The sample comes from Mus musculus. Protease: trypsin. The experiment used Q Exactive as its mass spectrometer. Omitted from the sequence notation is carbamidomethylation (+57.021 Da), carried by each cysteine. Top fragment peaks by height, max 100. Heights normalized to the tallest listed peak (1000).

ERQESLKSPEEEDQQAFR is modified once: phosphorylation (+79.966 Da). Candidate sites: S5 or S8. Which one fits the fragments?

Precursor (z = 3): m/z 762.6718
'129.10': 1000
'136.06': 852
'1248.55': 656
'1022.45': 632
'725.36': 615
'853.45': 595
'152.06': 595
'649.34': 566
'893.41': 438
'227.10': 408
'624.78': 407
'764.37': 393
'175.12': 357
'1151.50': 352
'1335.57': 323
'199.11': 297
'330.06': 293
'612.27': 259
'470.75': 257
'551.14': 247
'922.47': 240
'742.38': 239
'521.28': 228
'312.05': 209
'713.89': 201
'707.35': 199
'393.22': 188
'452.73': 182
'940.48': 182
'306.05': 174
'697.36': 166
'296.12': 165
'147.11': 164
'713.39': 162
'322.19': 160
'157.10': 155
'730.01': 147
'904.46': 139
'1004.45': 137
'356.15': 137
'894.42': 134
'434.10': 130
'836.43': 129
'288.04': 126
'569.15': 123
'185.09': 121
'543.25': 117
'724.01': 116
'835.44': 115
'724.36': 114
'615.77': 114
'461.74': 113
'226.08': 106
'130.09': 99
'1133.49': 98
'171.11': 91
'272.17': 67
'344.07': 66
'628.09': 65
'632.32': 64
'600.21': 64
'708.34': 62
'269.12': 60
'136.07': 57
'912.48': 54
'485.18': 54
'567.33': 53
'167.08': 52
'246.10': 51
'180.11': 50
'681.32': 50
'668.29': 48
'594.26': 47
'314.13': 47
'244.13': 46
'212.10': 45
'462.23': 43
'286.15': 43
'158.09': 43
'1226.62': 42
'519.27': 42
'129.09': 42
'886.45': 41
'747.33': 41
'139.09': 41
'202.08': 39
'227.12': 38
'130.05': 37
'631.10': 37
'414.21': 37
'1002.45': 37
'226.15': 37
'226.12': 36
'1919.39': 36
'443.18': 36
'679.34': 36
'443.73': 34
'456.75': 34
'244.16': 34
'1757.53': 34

y11^2 at 668.29 and y11 at 1335.57: consistent with S5, not with S8. Answer: S5 (ERQES[Phospho]LKSPEEEDQQAFR).

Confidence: 0.99
Ions assigned: 157.10 -> int(SP-CO), 158.09 -> y1-NH3, 167.08 -> int(SP-H2O), 175.12 -> y1, 185.09 -> int(SP), 199.11 -> int(PE-CO), 227.10 -> int(PE), 269.12 -> b2-NH3, 286.15 -> b2, 296.12 -> int(SPE-H2O), 314.13 -> int(SPE), 322.19 -> y2, 356.15 -> int(PEE), 393.22 -> y3, 414.21 -> b3, 470.75 -> b8-H3PO4^2, 485.18 -> int(PEEE), 519.27 -> b9-H3PO4^2, 521.28 -> y4, 543.25 -> b4, 600.21 -> int(PEEED), 612.27 -> b5-H3PO4, 615.77 -> y10-H2O^2, 624.78 -> y10^2, 632.32 -> y5-NH3, 649.34 -> y5, 668.29 -> y11^2, 725.36 -> b6-H3PO4, 730.01 -> p-H3PO4^3, 764.37 -> y6, 853.45 -> b7-H3PO4, 893.41 -> y7, 940.48 -> b8-H3PO4, 1004.45 -> y8-H2O, 1022.45 -> y8, 1133.49 -> y9-H2O, 1151.50 -> y9, 1248.55 -> y10, 1335.57 -> y11